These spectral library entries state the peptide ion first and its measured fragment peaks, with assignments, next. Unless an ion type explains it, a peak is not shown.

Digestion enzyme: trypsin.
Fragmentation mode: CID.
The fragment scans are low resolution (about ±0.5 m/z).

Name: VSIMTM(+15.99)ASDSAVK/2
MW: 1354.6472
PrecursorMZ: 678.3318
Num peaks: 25
246.3 7 y2
404.4 17 y4
519.4 16 y5
520.6 5 y5+i
529.0 11 y10^2
576.5 12 y11-18^2
585.4 33 y11^2
606.4 23 y6
607.4 6 y6+i
659.5 11 y7-18
669.3 100 p-18^2
732.3 6 b7-18
750.3 5 b7
824.5 18 y8
825.4 10 y8+i
837.4 6 b8
925.5 56 y9
926.6 16 y9+i
952.4 8 b9
1056.5 36 y10
1057.5 11 y10+i
1092.3 5 b11-18
1110.5 5 b11
1209.4 14 b12
1210.5 12 b12+i
Match probability: 0.99

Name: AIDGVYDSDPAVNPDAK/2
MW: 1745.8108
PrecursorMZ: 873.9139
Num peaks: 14
430.3 43 y4
544.3 74 y5
811.5 89 y8
918.5 23 b9-18
926.5 33 y9
936.5 20 b9
1013.4 25 y10
1086.5 20 b11-18
1104.7 38 b11
1128.7 36 y11
1203.6 72 b12
1291.8 100 y12
1292.7 26 y12+i
1317.5 24 b13
Match probability: 0.99

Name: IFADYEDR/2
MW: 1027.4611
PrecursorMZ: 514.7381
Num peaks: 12
233.1 21 a2
261.1 19 b2
332.1 5 b3
419.3 6 y3
447.3 5 b4
505.5 40 p-18^2
697.3 18 y5
698.3 5 y5+i
768.4 100 y6
769.4 23 y6+i
915.5 9 y7
916.5 3 y7+i
Match probability: 0.99

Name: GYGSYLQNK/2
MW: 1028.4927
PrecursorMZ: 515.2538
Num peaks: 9
193.1 12 a2
221.1 14 b2
389.3 11 y3
502.4 13 y4
506.1 100 p-18^2
665.4 12 y5
741.4 27 a7
809.5 59 y7
810.4 15 y7+i
Match probability: 0.99

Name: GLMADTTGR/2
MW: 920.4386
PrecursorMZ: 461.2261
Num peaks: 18
171.2 7 b2
232.3 7 y2
302.1 11 b3
333.3 8 y3
373.3 22 b4
376.3 69 y7^2
417.4 9 y4-17
434.2 24 y4
452.2 100 p-18^2
488.2 8 b5
549.4 39 y5
589.4 6 b6
602.5 7 y6-18
620.4 73 y6
621.4 3 y6+i
690.4 7 b7
733.3 3 y7-18
751.5 54 y7
Match probability: 0.99